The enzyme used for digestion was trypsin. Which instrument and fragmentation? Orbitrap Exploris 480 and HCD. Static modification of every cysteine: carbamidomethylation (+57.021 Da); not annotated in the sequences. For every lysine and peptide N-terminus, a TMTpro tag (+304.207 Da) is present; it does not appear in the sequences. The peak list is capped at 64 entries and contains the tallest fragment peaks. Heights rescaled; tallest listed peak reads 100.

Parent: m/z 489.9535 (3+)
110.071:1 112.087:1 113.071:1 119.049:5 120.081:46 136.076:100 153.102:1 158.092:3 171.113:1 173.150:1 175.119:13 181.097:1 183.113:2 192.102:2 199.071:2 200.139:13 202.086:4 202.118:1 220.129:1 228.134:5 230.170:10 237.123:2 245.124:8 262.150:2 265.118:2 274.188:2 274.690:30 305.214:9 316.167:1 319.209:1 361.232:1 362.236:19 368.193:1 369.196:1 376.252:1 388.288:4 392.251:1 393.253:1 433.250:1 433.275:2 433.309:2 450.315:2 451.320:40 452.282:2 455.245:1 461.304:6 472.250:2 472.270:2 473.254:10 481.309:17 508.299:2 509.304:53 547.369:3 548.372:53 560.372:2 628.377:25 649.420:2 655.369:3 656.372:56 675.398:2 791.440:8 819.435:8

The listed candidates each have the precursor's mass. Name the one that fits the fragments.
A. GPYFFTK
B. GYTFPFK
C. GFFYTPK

The answer is GFFYTPK, option C.

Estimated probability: 95%
Annotated peaks:
- 136.076: immonium Y
- 656.372: b3
- 509.304: b2
- 548.372: y2
- 120.081: immonium F
- 451.320: y1
- 274.690: y2(2+)
- 628.377: a3
- 362.236: b1
- 481.309: a2
- 305.214: tag ion
- 791.440: a4
- 819.435: b4
- 265.118: int. YT
- 649.420: y3
- 237.123: int. YT-CO
- 433.309: y1-H2O